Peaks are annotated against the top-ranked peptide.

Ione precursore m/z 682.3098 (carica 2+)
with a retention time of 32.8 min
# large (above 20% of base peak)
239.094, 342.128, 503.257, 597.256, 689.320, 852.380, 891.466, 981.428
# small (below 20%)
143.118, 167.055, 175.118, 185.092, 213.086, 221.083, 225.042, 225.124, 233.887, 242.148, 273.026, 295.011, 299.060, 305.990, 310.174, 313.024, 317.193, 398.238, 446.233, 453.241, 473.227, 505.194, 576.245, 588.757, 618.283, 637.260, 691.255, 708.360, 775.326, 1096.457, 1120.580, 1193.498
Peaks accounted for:
| m/z | ion |
|---|---|
| 175.118 | y1 +R |
| 317.193 | y3 +AA |
| 446.233 | y4 +E |
| 503.257 | y5 +G |
| 618.283 | y6 +D |
| 689.320 | y7 +A |
| 852.380 | y8 +Y |
| 981.428 | y9 +Q(deam) |
| 1096.457 | y10 +D |
| 1193.498 | y11 +P |
| 597.256 | y11^2 |
| 143.118 | a2 |
| 185.092 | int(PD-CO) |
| 213.086 | int(PD) |
| 342.128 | int(PDQ(deam)) |
| 505.194 | int(PDQ(deam)Y) |
| 691.255 | int(PDQ(deam)YAD) |
Proposed sequence: GLPDQ(deam)YADGEAAR (prob. 0.99)
Modified residues: deamidation on Q5
Molecular formula: C57H86N16O23
Precursor error: -0.1 ppm
Bond coverage: 10 of 12
Protein: Glycine N-methyltransferase (GNMT, Q14749)
Protein's organism: Homo sapiens
Order not fixed by the main ion series: G1-L2

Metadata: Derived from Homo sapiens. MS2 fragmentation method: HCD.